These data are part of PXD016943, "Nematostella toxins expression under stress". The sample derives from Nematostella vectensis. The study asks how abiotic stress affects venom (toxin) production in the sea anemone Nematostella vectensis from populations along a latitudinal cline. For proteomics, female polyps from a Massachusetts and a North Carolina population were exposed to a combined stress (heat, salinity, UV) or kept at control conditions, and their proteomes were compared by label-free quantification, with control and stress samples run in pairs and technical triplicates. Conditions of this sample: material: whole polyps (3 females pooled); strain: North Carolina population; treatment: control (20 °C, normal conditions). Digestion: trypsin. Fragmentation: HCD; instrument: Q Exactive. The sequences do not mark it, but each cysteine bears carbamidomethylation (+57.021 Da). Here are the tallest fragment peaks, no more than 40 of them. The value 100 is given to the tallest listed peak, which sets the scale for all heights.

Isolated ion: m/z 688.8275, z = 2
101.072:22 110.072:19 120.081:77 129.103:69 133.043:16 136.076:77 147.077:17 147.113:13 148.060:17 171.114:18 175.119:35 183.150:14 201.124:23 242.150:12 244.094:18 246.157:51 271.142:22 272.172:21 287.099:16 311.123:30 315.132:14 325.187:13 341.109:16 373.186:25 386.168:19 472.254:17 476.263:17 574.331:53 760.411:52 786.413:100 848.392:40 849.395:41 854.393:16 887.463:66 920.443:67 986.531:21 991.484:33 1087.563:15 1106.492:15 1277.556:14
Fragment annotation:
- 101.072: immonium Q
- 129.103: a2
- 133.043: immonium C(cam)
- 175.119: y1
- 246.157: y2
- 271.142: b3
- 287.099: internal GND
- 386.168: b4
- 574.331: y5
- 760.411: y6
- 920.443: y7
- 991.484: y8
Candidate: VGNDACWSQIAR - secure, 99%
PTMs: only the fixed ones
Theoretical neutral mass: 1375.6303 Da
Precursor error: +7.4 ppm
Bonds covered: 7 of 11
Species: Nematostella vectensis